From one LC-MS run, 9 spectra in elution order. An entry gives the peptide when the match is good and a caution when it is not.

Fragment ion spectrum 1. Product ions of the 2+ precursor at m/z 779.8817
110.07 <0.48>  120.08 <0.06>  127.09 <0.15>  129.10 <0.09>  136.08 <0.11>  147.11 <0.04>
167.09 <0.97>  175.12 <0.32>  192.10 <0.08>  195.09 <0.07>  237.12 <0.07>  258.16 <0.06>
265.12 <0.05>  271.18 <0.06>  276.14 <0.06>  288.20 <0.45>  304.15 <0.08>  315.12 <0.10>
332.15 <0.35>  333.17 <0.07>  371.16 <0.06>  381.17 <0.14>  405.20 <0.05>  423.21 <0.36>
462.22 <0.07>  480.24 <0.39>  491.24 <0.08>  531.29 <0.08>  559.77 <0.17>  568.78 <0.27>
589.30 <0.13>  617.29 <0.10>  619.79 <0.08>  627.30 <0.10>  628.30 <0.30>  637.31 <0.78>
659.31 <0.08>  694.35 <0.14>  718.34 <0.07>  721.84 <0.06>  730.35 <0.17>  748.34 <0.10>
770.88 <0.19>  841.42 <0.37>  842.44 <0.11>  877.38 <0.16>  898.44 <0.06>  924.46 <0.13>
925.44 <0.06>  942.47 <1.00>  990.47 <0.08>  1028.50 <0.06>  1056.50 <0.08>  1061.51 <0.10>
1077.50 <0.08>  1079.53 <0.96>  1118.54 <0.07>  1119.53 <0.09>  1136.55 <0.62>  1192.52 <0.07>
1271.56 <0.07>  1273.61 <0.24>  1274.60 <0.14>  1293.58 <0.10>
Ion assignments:
ion	m/z
immonium H	110.07
immonium F	120.08
immonium Y	136.08
y1	175.12
a2	258.16
y2-NH3	271.18
y2	288.20
internal-HH[+57.0215]-CO	304.15
internal-HH[+57.0215]	332.15
b3-H2O	405.20
b3	423.21
y4	531.29
y8-H2O 2+	559.77
y8 2+	568.78
a4	589.30
b4	617.29
y9-H2O 2+	628.30
y9 2+	637.31
y5	694.35
b5	718.34
y10-NH3 2+	721.84
y10 2+	730.35
precursor-H2O 2+	770.88
y6	841.42
y7-H2O	924.46
y7-NH3	925.44
y7	942.47
y8-H2O	1118.54
y8-NH3	1119.53
y8	1136.55
b9	1271.56
y9	1273.61
Best candidate: VWHH[+57.0215]TFYNELR
Estimated probability: 75%

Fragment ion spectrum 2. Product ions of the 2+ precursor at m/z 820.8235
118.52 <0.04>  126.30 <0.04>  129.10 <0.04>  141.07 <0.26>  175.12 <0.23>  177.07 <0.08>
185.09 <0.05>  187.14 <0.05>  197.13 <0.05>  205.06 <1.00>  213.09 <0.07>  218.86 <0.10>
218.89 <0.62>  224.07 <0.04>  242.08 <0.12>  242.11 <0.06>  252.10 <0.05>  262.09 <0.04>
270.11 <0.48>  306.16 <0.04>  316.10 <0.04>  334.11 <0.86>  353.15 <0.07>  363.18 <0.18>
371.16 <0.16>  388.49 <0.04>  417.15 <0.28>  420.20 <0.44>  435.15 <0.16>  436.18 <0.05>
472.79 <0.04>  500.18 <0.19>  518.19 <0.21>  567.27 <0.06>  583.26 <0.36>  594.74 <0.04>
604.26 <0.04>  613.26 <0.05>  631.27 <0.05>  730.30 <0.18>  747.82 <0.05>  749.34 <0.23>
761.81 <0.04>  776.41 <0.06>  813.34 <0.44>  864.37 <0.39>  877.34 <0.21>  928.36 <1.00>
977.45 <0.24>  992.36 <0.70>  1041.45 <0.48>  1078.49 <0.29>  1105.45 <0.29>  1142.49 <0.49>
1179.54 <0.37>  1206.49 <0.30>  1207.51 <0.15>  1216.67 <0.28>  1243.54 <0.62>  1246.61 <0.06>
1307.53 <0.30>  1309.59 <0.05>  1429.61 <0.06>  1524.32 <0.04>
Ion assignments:
ion	m/z
b2-CH4SO	141.07
y1	175.12
a2	177.07
b2	205.06
b3-CH4SO	270.11
y2	306.16
b3-H2O	316.10
b3	334.11
y3	363.18
b4-CH4SO	371.16
b4-H2O	417.15
y4	420.20
b4	435.15
b5-H2O	518.19
y5	583.26
y10-H2O 2+	594.74
b6-H2O	631.27
y7	877.34
y8	992.36
y9	1105.45
y10	1206.49
y11	1307.53
Best candidate: M[+15.9949]GETTIDM[+31.9898]MYGGMR
Estimated probability: 45%
Also possible: M[+15.9949]GETTIDMM[+31.9898]YGGMR (45%)

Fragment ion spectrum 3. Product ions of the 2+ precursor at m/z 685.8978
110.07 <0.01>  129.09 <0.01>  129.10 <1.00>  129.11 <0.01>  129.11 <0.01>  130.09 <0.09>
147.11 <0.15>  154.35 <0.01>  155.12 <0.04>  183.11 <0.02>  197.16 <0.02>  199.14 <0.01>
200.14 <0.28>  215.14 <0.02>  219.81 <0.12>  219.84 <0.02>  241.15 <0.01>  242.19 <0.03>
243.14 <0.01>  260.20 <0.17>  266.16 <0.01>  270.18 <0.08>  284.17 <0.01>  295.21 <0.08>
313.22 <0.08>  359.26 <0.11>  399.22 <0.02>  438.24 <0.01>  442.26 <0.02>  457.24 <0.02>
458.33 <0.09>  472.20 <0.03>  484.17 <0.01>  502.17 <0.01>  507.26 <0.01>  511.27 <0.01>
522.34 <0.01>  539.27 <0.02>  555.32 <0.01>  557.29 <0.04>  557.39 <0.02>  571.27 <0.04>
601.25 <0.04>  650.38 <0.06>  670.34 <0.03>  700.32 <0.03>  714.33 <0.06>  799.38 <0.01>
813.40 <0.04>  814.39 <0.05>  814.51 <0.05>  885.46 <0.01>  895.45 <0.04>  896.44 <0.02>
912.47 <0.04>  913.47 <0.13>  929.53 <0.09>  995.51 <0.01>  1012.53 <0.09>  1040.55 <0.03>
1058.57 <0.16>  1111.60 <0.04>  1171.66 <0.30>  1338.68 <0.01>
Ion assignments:
ion	m/z
y1-H2O	129.10
y1-NH3	130.09
y1	147.11
b2-NH3	183.11
internal-VV	199.14
b2	200.14
internal-LE-CO	215.14
y2-H2O	242.19
internal-LE	243.14
y2	260.20
b3-H2O	295.21
b3	313.22
y3	359.26
b4	442.26
b8 2+	457.24
y4	458.33
internal-DEQV	472.20
b5	557.29
y11 2+	650.38
b7	814.39
y7	814.51
a8	885.46
b8-H2O	895.45
b8-NH3	896.44
b8	913.47
y8	929.53
b9-NH3	995.51
b9	1012.53
y9-H2O	1040.55
y9	1058.57
b10	1111.60
y10	1171.66
Best candidate: AKLEDEQVVVLK
Estimated probability: 99%
Molecular formula: C61H107N15O20
Share of listed intensity explained: 80%

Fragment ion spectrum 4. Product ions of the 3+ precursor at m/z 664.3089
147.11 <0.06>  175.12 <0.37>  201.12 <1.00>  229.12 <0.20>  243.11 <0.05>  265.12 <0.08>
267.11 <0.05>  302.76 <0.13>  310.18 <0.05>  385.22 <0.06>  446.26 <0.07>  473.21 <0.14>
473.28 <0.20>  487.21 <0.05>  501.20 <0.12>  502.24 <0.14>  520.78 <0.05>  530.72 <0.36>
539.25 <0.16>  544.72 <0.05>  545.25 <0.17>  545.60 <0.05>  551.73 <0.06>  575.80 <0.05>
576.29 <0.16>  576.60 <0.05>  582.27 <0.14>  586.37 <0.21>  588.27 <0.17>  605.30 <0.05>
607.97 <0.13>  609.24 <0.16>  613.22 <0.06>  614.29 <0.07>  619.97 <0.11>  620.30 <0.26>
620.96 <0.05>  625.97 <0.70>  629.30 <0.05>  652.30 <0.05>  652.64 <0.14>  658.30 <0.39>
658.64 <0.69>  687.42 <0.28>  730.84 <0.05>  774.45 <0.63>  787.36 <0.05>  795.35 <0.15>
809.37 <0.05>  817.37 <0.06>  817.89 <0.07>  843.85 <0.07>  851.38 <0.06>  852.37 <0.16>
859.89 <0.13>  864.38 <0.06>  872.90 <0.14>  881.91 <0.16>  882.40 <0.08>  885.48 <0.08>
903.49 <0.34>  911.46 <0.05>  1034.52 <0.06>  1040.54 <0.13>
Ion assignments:
ion	m/z
y1	175.12
a2	201.12
b2	229.12
internal-HE	267.11
y3-NH3	385.22
y4	473.28
y9 2+	520.78
b9 2+	544.72
y10-H2O 2+	575.80
y10-NH3 2+	576.29
y5	586.37
y15 3+	588.27
b10 2+	609.24
y16 3+	625.97
precursor-H2O 3+	658.30
precursor-NH3 3+	658.64
y6	687.42
y7	774.45
b14 2+	795.35
b15-NH3 2+	843.85
b15 2+	852.37
y15-H2O 2+	872.90
y15 2+	881.91
y8-H2O	885.48
y8	903.49
Best candidate: DLEEANIQHESTLANLR and a calcium ion in place of two protons (+37.947 Da), position not fixed by the fragments
Estimated probability: 90%

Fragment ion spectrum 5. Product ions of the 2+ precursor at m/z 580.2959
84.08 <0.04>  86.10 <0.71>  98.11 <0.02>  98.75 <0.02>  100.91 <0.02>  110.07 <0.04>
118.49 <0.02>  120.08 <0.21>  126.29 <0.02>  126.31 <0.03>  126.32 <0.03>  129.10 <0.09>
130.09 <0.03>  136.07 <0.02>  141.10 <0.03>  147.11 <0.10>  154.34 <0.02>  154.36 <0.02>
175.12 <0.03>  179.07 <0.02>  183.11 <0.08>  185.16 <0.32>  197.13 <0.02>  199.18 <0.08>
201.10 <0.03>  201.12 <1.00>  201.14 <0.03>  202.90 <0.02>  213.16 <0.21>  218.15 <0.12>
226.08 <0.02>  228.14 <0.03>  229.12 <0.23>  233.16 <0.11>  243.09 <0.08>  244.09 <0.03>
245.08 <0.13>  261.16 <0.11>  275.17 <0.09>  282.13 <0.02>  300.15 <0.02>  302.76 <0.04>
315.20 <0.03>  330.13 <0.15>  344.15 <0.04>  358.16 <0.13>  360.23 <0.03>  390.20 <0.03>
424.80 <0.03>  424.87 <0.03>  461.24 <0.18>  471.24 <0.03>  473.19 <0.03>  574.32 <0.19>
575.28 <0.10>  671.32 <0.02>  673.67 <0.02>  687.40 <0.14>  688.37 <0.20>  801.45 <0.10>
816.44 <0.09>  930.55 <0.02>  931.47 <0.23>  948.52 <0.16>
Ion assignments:
ion	m/z
immonium K-NH3	84.08
immonium L/I	86.10
y1-H2O	129.10
y1-NH3	130.09
y1	147.11
a2	201.12
y2	218.15
internal-NE-H2O	226.08
internal-LN	228.14
b2	229.12
internal-NE	244.09
internal-DE	245.08
b3	344.15
internal-LDE	358.16
y4	461.24
b4	473.19
y5	574.32
y6	687.40
y7	816.44
y8	931.47
Best candidate: DLDELLNEAK
Estimated probability: 99%
Molecular formula: C49H82N12O20
Share of listed intensity explained: 56%

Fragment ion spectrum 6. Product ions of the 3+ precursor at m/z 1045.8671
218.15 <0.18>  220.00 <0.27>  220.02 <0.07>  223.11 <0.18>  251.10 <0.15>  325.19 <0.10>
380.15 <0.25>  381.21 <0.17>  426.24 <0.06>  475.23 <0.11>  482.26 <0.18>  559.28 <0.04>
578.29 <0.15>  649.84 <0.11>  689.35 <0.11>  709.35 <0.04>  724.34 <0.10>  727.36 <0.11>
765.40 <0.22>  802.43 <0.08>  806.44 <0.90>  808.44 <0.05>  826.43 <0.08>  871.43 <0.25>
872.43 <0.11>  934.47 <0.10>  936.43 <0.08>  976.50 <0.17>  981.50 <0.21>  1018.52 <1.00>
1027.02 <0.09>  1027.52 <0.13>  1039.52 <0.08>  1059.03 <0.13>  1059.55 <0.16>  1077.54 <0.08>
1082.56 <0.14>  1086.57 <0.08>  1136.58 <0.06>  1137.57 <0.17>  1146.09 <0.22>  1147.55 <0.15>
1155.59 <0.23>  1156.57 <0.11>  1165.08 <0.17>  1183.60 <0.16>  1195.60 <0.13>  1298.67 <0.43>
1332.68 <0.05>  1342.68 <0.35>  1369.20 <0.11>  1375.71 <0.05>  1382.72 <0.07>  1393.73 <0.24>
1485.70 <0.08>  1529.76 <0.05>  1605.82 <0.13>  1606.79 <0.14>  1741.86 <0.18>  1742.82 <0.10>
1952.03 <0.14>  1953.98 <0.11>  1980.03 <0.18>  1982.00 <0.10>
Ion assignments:
ion	m/z
y2	218.15
b4-H2O	325.19
y3	381.21
internal-PNLT	426.24
y4	482.26
y10 2+	578.29
b8-H2O	727.36
y14 2+	765.40
y7	806.44
b9-H2O	826.43
y16 2+	871.43
y18 2+	976.50
b10	981.50
y9	1018.52
y19 2+	1027.02
y19 2+ isotope	1027.52
precursor-H2O 3+	1039.52
b21 2+	1059.03
y20 2+	1077.54
b11	1082.56
y10-H2O	1137.57
y21 2+	1146.09
y10	1155.59
b23 2+	1165.08
b12	1183.60
y22 2+	1195.60
b27-NH3 2+	1369.20
b14-H2O	1375.71
y13	1382.72
b14	1393.73
y14	1529.76
b16	1605.82
y16	1741.86
b20	1980.03
Best candidate: LGATESSVVHTTPLPDFGGLHPDPNLTYAK at M+1
Estimated probability: 90%
Molecular formula: C141H216N36O45
Share of listed intensity explained: 62%
From protein: Phosphoglucomutase 1 (Pgm1, Q9VUY9)

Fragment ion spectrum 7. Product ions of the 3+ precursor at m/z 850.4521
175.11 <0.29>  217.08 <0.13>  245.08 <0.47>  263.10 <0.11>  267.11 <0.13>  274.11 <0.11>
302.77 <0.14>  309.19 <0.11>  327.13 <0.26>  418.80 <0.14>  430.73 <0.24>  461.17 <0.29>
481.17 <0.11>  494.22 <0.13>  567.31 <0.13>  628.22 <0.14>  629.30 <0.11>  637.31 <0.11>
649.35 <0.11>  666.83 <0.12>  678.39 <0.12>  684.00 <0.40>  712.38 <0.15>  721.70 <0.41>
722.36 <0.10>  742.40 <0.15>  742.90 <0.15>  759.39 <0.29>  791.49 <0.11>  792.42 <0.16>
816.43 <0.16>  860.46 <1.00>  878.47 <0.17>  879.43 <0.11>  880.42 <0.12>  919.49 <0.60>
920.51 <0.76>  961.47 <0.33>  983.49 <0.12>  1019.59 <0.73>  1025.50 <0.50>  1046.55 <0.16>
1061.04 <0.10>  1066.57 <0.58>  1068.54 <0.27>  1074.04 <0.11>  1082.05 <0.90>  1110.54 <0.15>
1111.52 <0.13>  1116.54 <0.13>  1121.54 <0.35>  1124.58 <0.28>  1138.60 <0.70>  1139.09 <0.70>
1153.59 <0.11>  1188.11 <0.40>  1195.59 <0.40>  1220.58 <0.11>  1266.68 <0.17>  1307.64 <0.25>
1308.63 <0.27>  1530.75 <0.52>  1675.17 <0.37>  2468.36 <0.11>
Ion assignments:
ion	m/z
y2	175.11
y12 2+	666.83
b7	678.39
b14 2+	742.40
b14 2+ isotope	742.90
b8	791.49
y9	919.49
b9	920.51
b10	1019.59
b19 2+	1025.50
y10	1066.57
b20 2+	1082.05
b21 2+	1138.60
b22 2+	1188.11
y11	1195.59
y14	1530.75
Best candidate: KGPAPLNLEVPTHEFPNEGLLVVG, carrying a sodium ion in place of a proton (+21.982 Da) at an undetermined site
Estimated probability: 90%
From protein: Cytochrome b-c1 complex subunit Rieske, mitochondrial (RFeSP, Q9VQ29)

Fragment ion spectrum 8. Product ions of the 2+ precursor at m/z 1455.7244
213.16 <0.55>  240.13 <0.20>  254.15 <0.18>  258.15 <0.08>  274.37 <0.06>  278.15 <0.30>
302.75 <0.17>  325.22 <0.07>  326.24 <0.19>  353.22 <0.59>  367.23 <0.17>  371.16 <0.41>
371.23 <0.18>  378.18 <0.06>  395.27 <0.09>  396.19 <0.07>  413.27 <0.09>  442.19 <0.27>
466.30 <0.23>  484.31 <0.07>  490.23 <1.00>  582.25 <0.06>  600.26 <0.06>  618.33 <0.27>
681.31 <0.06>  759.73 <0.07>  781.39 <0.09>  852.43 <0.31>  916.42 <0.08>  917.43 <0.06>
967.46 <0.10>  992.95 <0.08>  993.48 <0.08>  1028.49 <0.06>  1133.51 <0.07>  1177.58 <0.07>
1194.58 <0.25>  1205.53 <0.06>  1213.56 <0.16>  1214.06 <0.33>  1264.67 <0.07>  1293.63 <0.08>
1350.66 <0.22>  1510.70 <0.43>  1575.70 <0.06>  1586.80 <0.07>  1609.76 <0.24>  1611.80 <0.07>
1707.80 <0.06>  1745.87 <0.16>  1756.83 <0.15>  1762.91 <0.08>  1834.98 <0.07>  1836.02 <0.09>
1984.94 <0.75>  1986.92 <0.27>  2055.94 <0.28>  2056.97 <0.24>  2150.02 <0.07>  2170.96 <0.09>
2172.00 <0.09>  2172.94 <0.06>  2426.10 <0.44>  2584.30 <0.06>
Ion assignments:
ion	m/z
b2	213.16
y2	278.15
b3	326.24
internal-PSAD	371.16
b4-H2O	395.27
b4	413.27
internal-PSADA	442.19
b5-H2O	466.30
b5	484.31
y4	490.23
y5	618.33
y6	781.39
y7	852.43
y8	967.46
y17 2+	992.95
y18 2+	1028.49
y10	1194.58
y22 2+	1213.56
y22 2+ isotope	1214.06
y11	1293.63
y12	1350.66
y13	1510.70
y14	1609.76
y15	1756.83
y17	1984.94
y18	2055.94
y19	2170.96
y22	2426.10
Best candidate: VIISAPSADAPMFVC[+57.0215]GVNLDAYKPDMK at M+1
Estimated probability: 99%
Molecular formula: C129H205N31O39S3
Share of listed intensity explained: 65%
From protein: Glyceraldehyde-3-phosphate dehydrogenase 2 (Gapdh2, P07487)

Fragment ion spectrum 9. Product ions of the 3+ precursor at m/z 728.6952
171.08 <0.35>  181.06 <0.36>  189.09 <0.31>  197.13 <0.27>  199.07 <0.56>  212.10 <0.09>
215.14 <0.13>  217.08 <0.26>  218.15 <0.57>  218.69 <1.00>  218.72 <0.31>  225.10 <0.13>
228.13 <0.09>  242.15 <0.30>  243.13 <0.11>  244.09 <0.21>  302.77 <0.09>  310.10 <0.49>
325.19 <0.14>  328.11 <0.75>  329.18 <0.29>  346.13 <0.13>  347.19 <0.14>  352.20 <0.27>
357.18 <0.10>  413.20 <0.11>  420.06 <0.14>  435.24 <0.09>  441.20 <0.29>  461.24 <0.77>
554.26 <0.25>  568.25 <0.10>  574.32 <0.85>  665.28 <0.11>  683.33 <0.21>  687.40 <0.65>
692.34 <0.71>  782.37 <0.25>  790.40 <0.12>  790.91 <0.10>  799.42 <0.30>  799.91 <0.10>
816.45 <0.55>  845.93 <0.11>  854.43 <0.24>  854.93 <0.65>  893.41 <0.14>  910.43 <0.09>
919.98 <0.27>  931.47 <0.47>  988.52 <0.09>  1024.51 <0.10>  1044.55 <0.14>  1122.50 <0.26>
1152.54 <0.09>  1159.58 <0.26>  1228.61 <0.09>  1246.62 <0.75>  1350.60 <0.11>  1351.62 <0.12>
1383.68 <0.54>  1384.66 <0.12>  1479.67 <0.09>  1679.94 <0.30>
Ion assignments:
ion	m/z
a2	189.09
internal-TL-H2O	197.13
b2-H2O	199.07
internal-TL	215.14
b2	217.08
y2	218.15
internal-HS	225.10
internal-LN	228.13
internal-LQ	242.15
internal-EL	243.13
internal-NE	244.09
b3-H2O	328.11
y3-H2O	329.18
b3	346.13
y3	347.19
internal-TLH	352.20
internal-LNE	357.18
b4-H2O	441.20
y4	461.24
y5	574.32
y6	687.40
y12 2+	692.34
y14-H2O 2+	790.40
y7	816.45
y15-H2O 2+	854.43
y15-NH3 2+	854.93
b16-H2O 2+	910.43
y16 2+	919.98
y8	931.47
y9	1044.55
b10-H2O	1122.50
y10	1159.58
y11-H2O	1228.61
y11	1246.62
b12-NH3	1351.62
y12	1383.68
b13-H2O	1479.67
Best candidate: ESELQTLHSDLDELLNEAK
Estimated probability: 99%
Molecular formula: C92H150N24O37
Share of listed intensity explained: 69%

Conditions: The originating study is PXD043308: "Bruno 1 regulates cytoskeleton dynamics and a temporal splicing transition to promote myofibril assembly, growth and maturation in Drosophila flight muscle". Sample organism: Drosophila melanogaster. Conditions of this sample: material: flight muscle. Protein cleavage by trypsin. Instrument: Q Exactive HF (fragmentation by HCD).